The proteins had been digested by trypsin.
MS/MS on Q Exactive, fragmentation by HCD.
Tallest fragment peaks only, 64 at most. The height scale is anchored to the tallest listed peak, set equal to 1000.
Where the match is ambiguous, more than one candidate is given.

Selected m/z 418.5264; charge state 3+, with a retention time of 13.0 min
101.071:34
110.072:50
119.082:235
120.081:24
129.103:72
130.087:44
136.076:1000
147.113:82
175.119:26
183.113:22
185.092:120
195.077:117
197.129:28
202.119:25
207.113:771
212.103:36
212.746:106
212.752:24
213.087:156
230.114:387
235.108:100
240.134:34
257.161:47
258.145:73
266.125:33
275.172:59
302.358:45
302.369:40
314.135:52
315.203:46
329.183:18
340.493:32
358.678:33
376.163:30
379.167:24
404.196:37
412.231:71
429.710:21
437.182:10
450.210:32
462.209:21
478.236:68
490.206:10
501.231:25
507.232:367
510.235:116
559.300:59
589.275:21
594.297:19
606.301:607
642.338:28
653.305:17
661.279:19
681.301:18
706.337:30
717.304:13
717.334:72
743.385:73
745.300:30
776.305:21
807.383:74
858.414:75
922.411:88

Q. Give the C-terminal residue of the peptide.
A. Lysine, i.e. K.

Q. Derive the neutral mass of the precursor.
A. Multiplying (m/z − 1.00728) by 3 gives a neutral mass of 1252.557 Da.

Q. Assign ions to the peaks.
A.
147.11 y1+
275.17 y2+
412.23 y3+
559.30 y4+
706.34 y5+
807.38 y6+
404.20 y6++
922.41 y7+
510.24 y8++
340.49 y8+++
235.11 b2+
490.21 b8++
129.10 y1-H2O+
130.09 y1-NH3+
257.16 y2-H2O+
258.15 y2-NH3+
642.34 y5-CH4SO+
743.39 y6-CH4SO+
858.41 y7-CH4SO+
478.24 y8-CH4SO++
501.23 y8-H2O++
207.11 a2+
185.09 int(PD-CO)
213.09 int(PD)
266.13 int(HQ)
314.14 int(PDT)
745.30 int(PDTM[+15.9949]FH)
101.07 immonium Q
110.07 immonium H
120.08 immonium F
136.08 immonium Y

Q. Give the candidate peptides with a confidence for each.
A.
* AYPDTM[+15.9949]FHQK (firm)